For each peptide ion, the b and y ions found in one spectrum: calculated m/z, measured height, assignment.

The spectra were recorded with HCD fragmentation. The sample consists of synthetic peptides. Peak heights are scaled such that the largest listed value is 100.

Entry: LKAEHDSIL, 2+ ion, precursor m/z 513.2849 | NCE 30
132.10;80 [y1]
242.19;27 [b2]
245.19;20 [y2]
313.22;4 [b3]
347.68;19 [b6++]
357.18;3 [y6++]
391.20;100 [b7++]
442.27;6 [b4]
447.24;3 [y4]
447.74;69 [b8++]
456.74;29 [y8++]
579.32;13 [b5]
584.30;18 [y5]
694.35;20 [b6]
781.38;72 [b7]
784.38;55 [y7]
894.47;43 [b8]
912.48;16 [y8]

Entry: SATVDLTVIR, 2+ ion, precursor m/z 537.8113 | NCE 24
159.08;21 [b2]
175.12;5 [y1]
260.12;24 [b3]
288.20;5 [y2]
359.19;5 [b4]
387.27;9 [y3]
408.25;3 [y7++]
458.78;18 [y8++]
474.22;4 [b5]
488.32;24 [y4]
494.30;2 [y9++]
587.30;1 [b6]
601.40;21 [y5]
716.43;100 [y6]
815.50;35 [y7]
916.55;28 [y8]

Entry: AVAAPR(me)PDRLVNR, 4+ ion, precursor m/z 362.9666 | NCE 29
171.11;10 [b2]
175.12;6 [y1]
289.16;2 [y2]
329.21;15 [y5++]
379.56;4 [y9+++]
388.23;4 [y3]
403.24;6 [y10+++]
426.92;100 [y11+++]
435.25;9 [y7++]
459.94;18 [y12+++]
501.31;4 [y4]

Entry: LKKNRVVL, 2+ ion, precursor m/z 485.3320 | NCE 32
132.10;2 [y1]
231.17;3 [y2]
242.19;9 [b2]
320.72;2 [b5++]
364.74;8 [y6++]
370.25;8 [b6++]
419.78;22 [b7++]
428.79;42 [y7++]
486.34;3 [y4]
600.38;25 [y5]
640.43;1 [b5]
728.48;100 [y6]
739.49;4 [b6]
838.56;2 [b7]
856.57;10 [y7]

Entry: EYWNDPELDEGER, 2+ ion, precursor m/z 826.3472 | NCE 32
175.12;6 [y1]
293.11;8 [b2]
361.18;10 [y3]
472.72;5 [y8++]
479.19;2 [b3]
490.23;18 [y4]
605.25;13 [y5]
708.26;1 [b5]
718.34;11 [y6]
847.38;6 [y7]
944.43;100 [y8]
1059.46;16 [y9]
1173.50;19 [y10]
1359.58;6 [y11]